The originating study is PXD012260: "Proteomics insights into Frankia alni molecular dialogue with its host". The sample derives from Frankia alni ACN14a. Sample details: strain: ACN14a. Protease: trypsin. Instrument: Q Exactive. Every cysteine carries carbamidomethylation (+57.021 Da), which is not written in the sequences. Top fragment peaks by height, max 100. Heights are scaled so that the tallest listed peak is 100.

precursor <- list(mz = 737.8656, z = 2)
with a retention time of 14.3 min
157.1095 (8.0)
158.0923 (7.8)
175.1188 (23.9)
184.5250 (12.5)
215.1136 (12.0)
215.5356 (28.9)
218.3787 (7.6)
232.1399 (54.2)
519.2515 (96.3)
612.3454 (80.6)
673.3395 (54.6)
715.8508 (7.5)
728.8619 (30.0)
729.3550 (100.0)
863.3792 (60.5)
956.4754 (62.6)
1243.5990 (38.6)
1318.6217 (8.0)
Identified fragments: 175.1188 -> y1 +R, 232.1399 -> y2 +G, 519.2515 -> y5 +SAE, 863.3792 -> y9, 1318.6217 -> y13, 612.3454 -> b5, 956.4754 -> b9, 1243.5990 -> b12 +SAE, 157.1095 -> y1-H2O, 158.0923 -> y1-NH3, 215.1136 -> y2-NH3, 728.8619 -> prec-H2O++, 729.3550 -> prec-NH3++
Putative IDs:
#1 RLVQDTAGDSAEGR, 90%
Mods: none; Theoretical neutral mass: 1473.7172 Da; Precursor error: -0.4 ppm; Intensity explained: 84%; Bonds covered: 5 of 13; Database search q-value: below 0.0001; Taxon: Frankia alni